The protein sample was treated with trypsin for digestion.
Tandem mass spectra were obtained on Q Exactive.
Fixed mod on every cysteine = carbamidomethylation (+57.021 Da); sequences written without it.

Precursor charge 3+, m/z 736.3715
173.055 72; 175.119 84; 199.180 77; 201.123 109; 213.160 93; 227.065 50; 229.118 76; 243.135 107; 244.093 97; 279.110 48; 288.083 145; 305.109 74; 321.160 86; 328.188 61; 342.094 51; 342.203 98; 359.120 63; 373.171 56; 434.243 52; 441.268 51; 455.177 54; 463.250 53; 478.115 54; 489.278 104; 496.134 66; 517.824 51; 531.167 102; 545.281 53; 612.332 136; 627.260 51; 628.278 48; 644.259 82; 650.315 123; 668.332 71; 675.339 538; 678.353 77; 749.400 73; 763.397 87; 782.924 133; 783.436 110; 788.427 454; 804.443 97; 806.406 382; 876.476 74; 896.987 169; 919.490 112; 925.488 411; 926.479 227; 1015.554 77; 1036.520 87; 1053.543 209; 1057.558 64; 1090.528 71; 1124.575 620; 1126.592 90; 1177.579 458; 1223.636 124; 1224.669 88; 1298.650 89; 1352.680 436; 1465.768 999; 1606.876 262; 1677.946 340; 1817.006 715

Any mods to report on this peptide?
No reportable modification.

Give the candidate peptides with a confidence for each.
1. NGDQDLVLEVAQHLGENTVR [confident]

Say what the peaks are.
173.055 (int. GD); 175.119 (y1); 201.123 (int. TV); 213.160 (int. LV); 229.118 (int. DL); 243.135 (int. LE); 244.093 (int. DQ); 328.188 (int. DLV); 342.203 (int. VLE); 359.120 (int. DQD); 441.268 (int. DLVL); 463.250 (y8^2+); 489.278 (y4); 612.332 (y11^2+); 668.332 (y12-17^2+); 675.339 (y6); 782.924 (y14^2+); 788.427 (y7); 896.987 (y16^2+); 925.488 (y8); 1036.520 (y9-17); 1053.543 (y9); 1124.575 (y10); 1223.636 (y11); 1352.680 (y12); 1465.768 (y13); 1677.946 (y15)

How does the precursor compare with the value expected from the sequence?
Theoretical m/z 736.3732; mass error -2.3 ppm.

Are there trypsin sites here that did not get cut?
Zero.

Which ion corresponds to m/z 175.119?
The signal at m/z 175.119 corresponds to y1, namely the last residue (R), charge 1+.

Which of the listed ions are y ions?
y1, y4, y6, y7, y8, y9, y10, y11, y12, y13, y14, y15 and y16.